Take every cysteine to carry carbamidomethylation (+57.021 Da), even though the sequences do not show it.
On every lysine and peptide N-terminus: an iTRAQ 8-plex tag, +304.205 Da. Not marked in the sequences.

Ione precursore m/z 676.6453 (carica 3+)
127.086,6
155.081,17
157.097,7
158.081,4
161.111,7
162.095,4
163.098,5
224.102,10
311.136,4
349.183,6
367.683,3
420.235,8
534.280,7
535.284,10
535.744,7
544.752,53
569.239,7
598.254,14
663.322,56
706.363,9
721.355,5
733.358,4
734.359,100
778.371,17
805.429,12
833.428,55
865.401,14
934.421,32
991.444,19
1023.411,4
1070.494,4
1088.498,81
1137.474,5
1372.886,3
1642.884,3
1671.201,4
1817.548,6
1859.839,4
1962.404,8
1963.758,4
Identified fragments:
m/z 349.18: y3+
m/z 535.28: y5+
m/z 721.36: y7+
m/z 778.37: y8+
m/z 865.40: y9+
m/z 598.25: y12++
m/z 420.24: b1+
m/z 534.28: b3+
m/z 663.32: b4+
m/z 734.36: b5+
m/z 833.43: b6+
m/z 706.36: a5+
m/z 805.43: a6+
Proposed sequence: DGGEAVP[+15.9949]GCSGGESVSSR (high)
Mods: oxidation on P7; Calculated mass: 2026.9169 Da; Precursor neutral mass: 2026.914 Da; Residues whose order the peaks leave open: P7-C9, G12-E13, S14-V15, S16-R18

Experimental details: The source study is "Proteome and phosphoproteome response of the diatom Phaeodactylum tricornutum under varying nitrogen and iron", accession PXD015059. Derived from Phaeodactylum tricornutum. The sample: material: cells; fraction: fraction 4. Which instrument? LTQ Orbitrap Velos.